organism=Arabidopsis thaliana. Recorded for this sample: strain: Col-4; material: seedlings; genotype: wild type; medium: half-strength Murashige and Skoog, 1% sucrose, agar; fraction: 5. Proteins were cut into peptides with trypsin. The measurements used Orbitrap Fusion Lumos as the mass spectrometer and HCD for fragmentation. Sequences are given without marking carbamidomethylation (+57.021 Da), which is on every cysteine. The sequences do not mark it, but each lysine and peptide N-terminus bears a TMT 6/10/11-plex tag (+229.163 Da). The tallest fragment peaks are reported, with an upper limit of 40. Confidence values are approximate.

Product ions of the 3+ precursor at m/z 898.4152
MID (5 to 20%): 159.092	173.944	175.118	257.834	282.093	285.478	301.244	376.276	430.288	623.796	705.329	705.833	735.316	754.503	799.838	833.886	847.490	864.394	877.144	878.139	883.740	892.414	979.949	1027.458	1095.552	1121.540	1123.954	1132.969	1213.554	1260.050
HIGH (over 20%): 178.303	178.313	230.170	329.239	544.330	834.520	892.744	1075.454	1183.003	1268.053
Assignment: VTNPGPNGEEYAWYQCTVSGGR, carrying a sodium ion in place of a proton (+21.982 Da) at an undetermined site, 0.40; anything else, 0.60
Measured neutral mass: 2692.224 Da
Assignments: y1 at 175.118, y8 at 864.394, y9 at 1027.458, y10 at 1213.554, y13 2+ at 799.838, y19 2+ at 1075.454, y21 2+ at 1183.003, b1 at 329.239, b2 at 430.288, b3 at 544.330, b9 at 1095.552, y20-NH3 2+ at 1123.954, a1 at 301.244, parent-H2O 3+ at 892.414, parent-NH3 3+ at 892.744, immonium W at 159.092, cleaved tag at 230.170